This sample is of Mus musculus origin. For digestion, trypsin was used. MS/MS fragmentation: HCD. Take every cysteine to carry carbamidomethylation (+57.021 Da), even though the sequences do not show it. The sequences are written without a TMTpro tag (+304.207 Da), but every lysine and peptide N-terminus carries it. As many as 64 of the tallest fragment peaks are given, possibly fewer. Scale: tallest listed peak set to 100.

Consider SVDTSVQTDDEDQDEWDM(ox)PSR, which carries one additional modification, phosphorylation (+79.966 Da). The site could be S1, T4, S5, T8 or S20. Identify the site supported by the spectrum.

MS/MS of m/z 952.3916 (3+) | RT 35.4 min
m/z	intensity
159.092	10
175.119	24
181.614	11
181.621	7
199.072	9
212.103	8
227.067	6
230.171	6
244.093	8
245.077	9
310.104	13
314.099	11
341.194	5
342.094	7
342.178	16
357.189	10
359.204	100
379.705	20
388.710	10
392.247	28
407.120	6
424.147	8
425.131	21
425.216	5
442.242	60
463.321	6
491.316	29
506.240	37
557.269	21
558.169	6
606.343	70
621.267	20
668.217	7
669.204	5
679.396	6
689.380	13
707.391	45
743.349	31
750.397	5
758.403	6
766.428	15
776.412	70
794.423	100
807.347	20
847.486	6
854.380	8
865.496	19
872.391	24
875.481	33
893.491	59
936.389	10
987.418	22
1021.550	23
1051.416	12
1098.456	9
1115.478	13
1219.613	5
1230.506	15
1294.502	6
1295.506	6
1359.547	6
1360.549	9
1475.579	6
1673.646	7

T8 fits b5+ at 794.423, b6+ at 893.491 and b7+ at 1021.550; the alternative, S5, fails to. What is seen for b4+ at 707.391, b5+ at 794.423 and b6+ at 893.491 fits T8 and does not fit T4. Evidence: b3+ at 606.343, b5+ at 794.423 and b6+ at 893.491. Fits T8. Does not fit S1. The modification is assigned to T8: SVDTSVQT(ph)DDEDQDEWDM(ox)PSR.

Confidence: 0.99
Fragment assignments:
175.119 → y1+
359.204 → y3+
506.240 → y4+
621.267 → y5+
807.347 → y6+
936.389 → y7+
1051.416 → y8+
1294.502 → y10+
392.247 → b1+
491.316 → b2+
606.343 → b3+
707.391 → b4+
794.423 → b5+
893.491 → b6+
1021.550 → b7+
341.194 → y3-H2O+
342.178 → y3-NH3+
442.242 → y4-CH4SO+
557.269 → y5-CH4SO+
743.349 → y6-CH4SO+
872.391 → y7-CH4SO+
987.418 → y8-CH4SO+
1115.478 → y9-CH4SO+
1230.506 → y10-CH4SO+
1359.547 → y11-CH4SO+
689.380 → b4-H2O+
776.412 → b5-H2O+
875.481 → b6-H2O+
1219.613 → b9-H3PO4+
463.321 → a2+
679.396 → a4+
766.428 → a5+
865.496 → a6+
227.067 → int DE-H2O
244.093 → int DQ
245.077 → int DE
159.092 → W immonium
1295.506 → y10+ isotope
1360.549 → y11-CH4SO+ isotope